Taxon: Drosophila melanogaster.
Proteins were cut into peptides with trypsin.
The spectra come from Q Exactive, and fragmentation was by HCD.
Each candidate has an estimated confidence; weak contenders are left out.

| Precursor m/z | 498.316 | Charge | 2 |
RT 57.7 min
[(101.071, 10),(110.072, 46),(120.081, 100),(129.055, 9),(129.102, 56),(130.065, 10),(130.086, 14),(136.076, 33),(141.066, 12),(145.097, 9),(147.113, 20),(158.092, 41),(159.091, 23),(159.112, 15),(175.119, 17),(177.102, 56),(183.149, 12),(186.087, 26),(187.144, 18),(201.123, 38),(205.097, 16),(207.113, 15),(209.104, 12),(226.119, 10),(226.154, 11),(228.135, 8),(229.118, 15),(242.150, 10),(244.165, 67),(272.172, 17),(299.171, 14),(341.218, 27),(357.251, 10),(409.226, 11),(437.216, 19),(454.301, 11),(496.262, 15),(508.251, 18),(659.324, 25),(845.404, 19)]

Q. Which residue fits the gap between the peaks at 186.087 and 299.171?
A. With a residue mass of 113.084, leucine or isoleucine (L/I) matches the gap of 113.084.

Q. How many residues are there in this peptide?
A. Residues: 9.

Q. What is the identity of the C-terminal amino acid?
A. It is lysine (K).

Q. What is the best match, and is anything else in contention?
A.
- NALQVLIPK	almost certain, 99%

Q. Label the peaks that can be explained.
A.
* 147.11 = y1
* 244.17 = y2
* 357.25 = y3
* 186.09 = b2
* 299.17 = b3
* 129.10 = y1-H2O
* 130.09 = y1-NH3
* 226.15 = y2-H2O
* 158.09 = a2
* 341.22 = internal-LQV
* 454.30 = internal-LQVL
* 101.07 = Q immonium

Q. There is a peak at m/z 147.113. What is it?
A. The peak at m/z 147.113 belongs to y1, i.e. the last residue (K), charge 1+.

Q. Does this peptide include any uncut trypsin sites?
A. No.

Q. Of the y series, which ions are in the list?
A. y1, y2 and y3.